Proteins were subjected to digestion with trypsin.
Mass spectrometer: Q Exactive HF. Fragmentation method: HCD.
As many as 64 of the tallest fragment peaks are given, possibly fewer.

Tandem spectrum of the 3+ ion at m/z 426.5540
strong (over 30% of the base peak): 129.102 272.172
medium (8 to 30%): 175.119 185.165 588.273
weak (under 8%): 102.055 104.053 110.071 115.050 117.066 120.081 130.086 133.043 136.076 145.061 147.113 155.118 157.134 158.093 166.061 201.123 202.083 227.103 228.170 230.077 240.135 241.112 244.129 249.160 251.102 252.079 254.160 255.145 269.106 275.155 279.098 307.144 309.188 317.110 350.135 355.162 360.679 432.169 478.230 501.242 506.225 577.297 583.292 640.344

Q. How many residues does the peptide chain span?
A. Length: 12 residues.

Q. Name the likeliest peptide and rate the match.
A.
  VKDYALSGGDPR 0.99

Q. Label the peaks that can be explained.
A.
mz,ion
115.050,int(GG)
117.066,int(SG-CO)
136.076,Imm-Y
145.061,int(SG)
158.093,y1-NH3
175.119,y1
201.123,int(LS)
202.083,int(SGG)
228.170,b2
230.077,int(GGD)
244.129,int(KD)
251.102,int(DY-CO)
254.160,y2-H2O
255.145,y2-NH3
272.172,y2
279.098,int(DY)
317.110,int(SGGD)
350.135,int(DYA)
478.230,int(KDYA)
501.242,y5
577.297,b5
588.273,y6

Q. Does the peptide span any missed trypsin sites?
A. 1 found, after K2.